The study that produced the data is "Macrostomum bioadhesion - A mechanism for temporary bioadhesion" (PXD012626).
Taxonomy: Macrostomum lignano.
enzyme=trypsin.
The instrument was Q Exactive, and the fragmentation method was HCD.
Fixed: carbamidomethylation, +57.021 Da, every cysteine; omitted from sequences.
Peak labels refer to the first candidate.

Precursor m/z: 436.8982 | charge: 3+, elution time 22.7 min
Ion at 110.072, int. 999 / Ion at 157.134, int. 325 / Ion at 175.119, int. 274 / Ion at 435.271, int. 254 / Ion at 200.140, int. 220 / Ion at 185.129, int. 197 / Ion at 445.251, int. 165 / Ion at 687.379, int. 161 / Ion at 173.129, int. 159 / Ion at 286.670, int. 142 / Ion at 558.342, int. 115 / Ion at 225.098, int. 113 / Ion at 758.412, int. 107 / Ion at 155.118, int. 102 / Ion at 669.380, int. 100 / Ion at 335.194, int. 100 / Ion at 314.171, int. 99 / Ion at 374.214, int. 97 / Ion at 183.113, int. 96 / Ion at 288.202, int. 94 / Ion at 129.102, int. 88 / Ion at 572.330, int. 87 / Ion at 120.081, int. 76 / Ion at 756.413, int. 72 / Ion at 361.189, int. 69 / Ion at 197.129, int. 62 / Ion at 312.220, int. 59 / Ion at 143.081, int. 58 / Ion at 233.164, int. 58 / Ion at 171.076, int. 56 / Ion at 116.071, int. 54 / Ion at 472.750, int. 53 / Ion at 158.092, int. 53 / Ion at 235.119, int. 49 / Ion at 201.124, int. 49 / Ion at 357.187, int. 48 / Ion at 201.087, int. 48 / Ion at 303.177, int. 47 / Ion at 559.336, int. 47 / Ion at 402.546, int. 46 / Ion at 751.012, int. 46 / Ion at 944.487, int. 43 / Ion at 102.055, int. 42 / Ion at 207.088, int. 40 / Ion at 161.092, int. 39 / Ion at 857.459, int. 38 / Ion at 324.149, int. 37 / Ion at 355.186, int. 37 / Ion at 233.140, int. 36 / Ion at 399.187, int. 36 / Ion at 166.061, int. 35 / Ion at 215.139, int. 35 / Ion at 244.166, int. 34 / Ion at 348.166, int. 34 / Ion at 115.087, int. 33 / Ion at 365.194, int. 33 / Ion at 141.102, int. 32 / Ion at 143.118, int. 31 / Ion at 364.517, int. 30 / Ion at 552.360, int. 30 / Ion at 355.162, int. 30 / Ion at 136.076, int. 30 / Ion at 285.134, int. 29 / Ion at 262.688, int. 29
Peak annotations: 175.119 -> y1 | 288.202 -> y2 | 435.271 -> y3 | 572.330 -> y4 | 286.670 -> y4(2+) | 669.380 -> y5 | 335.194 -> y5(2+) | 756.413 -> y6 | 857.459 -> y7 | 944.487 -> y8 | 472.750 -> y8(2+) | 361.189 -> y9(3+) | 365.194 -> b3 | 158.092 -> y1-17 | 348.166 -> b3-17 | 200.140 -> a2 | 207.088 -> int. HS-18 | 225.098 -> int. HS | 235.119 -> int. PH | 285.134 -> int. HF | 110.072 -> imm H | 120.081 -> imm F
Leading candidate: NLHSTSPHFIR
Match confidence: confident
PTMs: none
Share of listed intensity explained: 50%
Cleavages seen: 9 of 10